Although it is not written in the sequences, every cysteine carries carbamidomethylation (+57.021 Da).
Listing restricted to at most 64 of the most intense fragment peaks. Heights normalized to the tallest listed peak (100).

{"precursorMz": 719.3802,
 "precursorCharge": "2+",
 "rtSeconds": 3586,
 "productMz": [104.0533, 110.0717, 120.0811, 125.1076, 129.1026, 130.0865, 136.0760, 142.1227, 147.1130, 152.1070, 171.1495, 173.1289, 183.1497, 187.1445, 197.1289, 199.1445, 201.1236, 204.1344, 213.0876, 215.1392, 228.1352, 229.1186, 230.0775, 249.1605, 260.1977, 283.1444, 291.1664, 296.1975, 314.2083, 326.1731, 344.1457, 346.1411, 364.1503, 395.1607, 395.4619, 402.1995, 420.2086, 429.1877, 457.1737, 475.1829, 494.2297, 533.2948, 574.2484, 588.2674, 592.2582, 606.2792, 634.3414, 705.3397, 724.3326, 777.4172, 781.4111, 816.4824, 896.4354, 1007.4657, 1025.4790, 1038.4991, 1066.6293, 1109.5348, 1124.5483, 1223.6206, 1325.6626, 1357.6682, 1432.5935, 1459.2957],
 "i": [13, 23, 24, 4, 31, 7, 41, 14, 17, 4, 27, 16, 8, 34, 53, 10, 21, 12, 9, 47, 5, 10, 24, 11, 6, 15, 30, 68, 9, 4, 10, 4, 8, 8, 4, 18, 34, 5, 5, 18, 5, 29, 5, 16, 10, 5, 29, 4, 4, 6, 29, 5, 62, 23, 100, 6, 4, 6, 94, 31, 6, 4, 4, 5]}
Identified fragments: 147.1130 y1, 204.1344 y2, 291.1664 y3, 420.2086 y4, 533.2948 y5, 634.3414 y6, 781.4111 y7, 896.4354 y8, 1025.4790 y9, 1124.5483 y10, 1223.6206 y11, 215.1392 b2, 314.2083 b3, 129.1026 y1-H2O, 130.0865 y1-NH3, 402.1995 y4-H2O, 1007.4657 y9-H2O, 197.1289 b2-H2O, 296.1975 b3-H2O, 187.1445 a2, 171.1495 int VV-CO, 173.1289 int TV-CO, 199.1445 int VV, 201.1236 int TV, 229.1186 int VE, 344.1457 int VED, 346.1411 int DFT-H2O, 364.1503 int DFT, 120.0811 imm F
Proposed peptides:
#1 LTVVEDFTIESGK (firm, 99%)
PTMs: none
Chemical formula: C64H104N14O23
Share of listed intensity explained: 74%
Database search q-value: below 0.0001
Neutral mass: 1436.746 Da

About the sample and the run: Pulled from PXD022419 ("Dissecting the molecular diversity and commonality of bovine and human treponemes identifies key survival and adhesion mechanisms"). Conditions of this sample: organism: Treponema phagedenis; material: cell pellet. The proteins were cleaved with trypsin. The mass spectrometer used for acquisition was Q Exactive.